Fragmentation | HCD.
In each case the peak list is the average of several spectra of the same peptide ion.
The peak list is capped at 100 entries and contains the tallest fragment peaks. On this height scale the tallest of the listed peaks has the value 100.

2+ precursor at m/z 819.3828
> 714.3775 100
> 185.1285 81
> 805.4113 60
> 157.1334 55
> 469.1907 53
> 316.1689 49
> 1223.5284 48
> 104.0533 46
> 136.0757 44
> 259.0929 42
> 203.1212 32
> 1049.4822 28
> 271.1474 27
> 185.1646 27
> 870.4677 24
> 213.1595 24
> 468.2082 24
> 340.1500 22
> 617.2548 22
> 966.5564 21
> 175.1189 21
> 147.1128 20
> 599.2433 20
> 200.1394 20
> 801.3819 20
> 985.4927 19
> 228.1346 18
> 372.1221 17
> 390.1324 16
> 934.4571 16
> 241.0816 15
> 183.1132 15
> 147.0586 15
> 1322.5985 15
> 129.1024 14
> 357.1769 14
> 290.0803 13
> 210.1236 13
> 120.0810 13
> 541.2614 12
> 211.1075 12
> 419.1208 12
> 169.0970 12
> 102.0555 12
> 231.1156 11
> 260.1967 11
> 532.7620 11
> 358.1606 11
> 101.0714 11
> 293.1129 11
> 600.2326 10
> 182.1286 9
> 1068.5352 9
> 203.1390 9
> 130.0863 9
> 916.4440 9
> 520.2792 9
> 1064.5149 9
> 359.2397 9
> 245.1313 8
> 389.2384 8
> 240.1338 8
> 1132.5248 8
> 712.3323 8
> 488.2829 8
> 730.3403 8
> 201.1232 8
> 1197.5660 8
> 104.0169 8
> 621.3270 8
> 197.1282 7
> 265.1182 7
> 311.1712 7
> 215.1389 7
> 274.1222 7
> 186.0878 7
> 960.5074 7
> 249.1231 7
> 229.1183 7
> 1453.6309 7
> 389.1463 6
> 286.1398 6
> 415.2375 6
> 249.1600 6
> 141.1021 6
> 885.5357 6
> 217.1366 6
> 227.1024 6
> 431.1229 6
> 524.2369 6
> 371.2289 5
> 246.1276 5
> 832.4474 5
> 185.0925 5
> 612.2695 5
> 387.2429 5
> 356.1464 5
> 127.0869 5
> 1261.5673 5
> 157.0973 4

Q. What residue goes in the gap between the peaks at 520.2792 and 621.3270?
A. A difference of 101.0478 is observed; it matches threonine (T), residue mass 101.0477.

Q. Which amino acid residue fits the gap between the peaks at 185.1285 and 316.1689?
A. A residue mass of 131.0405, that of methionine (M), matches the observed gap of 131.0404.

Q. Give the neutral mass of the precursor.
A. The calculation (m/z − 1.00728) × 2 returns 1636.751 Da.

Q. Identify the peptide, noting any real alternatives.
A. AIMVC(pam)DEPSTMELK
Confidence in the match: 99%

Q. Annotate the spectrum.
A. y1 at 147.1128, y2 at 260.1967, y3 at 389.2384, y4 at 520.2792, y5 at 621.3270, y7 at 805.4113, y8 at 934.4571, y9 at 1049.4822, y10 at 1223.5284, y10++ at 612.2695, y11 at 1322.5985, y12 at 1453.6309, b2 at 185.1285, b3 at 316.1689, b4 at 415.2375, y1-H2O at 129.1024, y1-NH3 at 130.0863, y3-H2O at 371.2289, y8-H2O at 916.4440, a2 at 157.1334, a4 at 387.2429, internal PST at 286.1398, internal VC(pam)D at 389.1463, internal C(pam)DE at 419.1208, imm(E) at 102.0555, imm(M) at 104.0533

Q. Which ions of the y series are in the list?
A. y1, y2, y3, y4, y5, y7, y8, y9, y10, y11 and y12.

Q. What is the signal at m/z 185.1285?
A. The identity of the m/z 185.1285 peak is b2: the first 2 residues (AI), charge 1+.

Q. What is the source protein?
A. Glucosamine-6-phosphate deaminase (nagB, P0A759), residues 235 to 248.